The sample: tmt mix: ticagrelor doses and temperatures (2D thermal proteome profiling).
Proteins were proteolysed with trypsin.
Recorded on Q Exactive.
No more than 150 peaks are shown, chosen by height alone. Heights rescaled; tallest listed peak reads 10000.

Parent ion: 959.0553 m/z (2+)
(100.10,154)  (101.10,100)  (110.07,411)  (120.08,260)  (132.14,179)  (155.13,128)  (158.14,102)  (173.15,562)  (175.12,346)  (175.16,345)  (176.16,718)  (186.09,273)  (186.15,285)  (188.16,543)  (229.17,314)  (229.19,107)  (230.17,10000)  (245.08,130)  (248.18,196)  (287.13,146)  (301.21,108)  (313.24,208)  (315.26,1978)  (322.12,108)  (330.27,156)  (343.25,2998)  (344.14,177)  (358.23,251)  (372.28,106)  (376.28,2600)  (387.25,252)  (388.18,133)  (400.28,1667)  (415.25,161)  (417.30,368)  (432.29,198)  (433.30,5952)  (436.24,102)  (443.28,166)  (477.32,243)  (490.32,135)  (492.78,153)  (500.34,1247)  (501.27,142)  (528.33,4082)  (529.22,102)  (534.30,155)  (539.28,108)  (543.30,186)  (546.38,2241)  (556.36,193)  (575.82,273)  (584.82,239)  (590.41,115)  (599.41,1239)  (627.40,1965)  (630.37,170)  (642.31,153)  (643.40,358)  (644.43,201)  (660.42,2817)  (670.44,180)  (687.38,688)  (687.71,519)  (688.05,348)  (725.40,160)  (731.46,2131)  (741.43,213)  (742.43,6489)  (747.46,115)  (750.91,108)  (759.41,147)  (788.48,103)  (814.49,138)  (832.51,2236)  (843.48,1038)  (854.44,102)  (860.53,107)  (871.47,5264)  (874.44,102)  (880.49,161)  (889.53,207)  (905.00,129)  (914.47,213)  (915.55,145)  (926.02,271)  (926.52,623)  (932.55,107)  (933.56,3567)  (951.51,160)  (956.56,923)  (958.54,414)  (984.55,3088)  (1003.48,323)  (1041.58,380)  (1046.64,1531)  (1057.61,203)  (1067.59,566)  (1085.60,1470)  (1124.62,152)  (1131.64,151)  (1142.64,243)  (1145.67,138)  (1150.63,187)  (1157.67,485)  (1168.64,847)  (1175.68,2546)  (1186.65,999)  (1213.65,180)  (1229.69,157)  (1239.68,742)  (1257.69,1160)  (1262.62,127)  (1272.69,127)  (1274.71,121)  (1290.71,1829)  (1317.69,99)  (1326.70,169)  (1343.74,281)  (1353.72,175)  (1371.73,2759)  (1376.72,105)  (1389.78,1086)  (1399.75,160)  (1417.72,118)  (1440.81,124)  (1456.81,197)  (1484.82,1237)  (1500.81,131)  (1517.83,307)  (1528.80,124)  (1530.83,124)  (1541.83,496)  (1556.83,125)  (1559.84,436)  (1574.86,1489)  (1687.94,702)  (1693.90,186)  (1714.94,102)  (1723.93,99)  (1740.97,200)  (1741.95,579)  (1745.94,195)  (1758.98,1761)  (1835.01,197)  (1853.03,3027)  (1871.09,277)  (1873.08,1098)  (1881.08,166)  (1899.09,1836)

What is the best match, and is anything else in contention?
[TMT6plex]-LGQVDEITTANIGK[TMT6plex]
Confidence: confident, 99%

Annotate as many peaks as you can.
376.28 -> y1, 433.30 -> y2, 546.38 -> y3, 660.42 -> y4, 731.46 -> y5, 832.51 -> y6, 933.56 -> y7, 1046.64 -> y8, 1175.68 -> y9, 1290.71 -> y10, 1389.78 -> y11, 1517.83 -> y12, 1574.86 -> y13, 343.25 -> b1, 400.28 -> b2, 528.33 -> b3, 627.40 -> b4, 742.43 -> b5, 871.47 -> b6, 984.55 -> b7, 1085.60 -> b8, 1186.65 -> b9, 1257.69 -> b10, 1371.73 -> b11, 1484.82 -> b12, 1541.83 -> b13, 643.40 -> y4-NH3, 814.49 -> y6-H2O, 915.55 -> y7-H2O, 1157.67 -> y9-H2O, 1272.69 -> y10-H2O, 1500.81 -> y12-NH3, 750.91 -> y12-NH3^2, 1556.83 -> y13-H2O, 725.40 -> b5-NH3, 854.44 -> b6-NH3, 1067.59 -> b8-H2O, 1168.64 -> b9-H2O, 1239.68 -> b10-H2O, 1353.72 -> b11-H2O, 315.26 -> a1, 372.28 -> a2, 500.34 -> a3, 599.41 -> a4, 843.48 -> a6, 956.56 -> a7, 1057.61 -> a8, 1229.69 -> a10, 1343.74 -> a11, 1456.81 -> a12, 186.09 -> GQ internal, 245.08 -> DE internal, 287.13 -> TAN internal, 344.14 -> VDE internal, 388.18 -> TTAN internal, 230.17 -> intact tag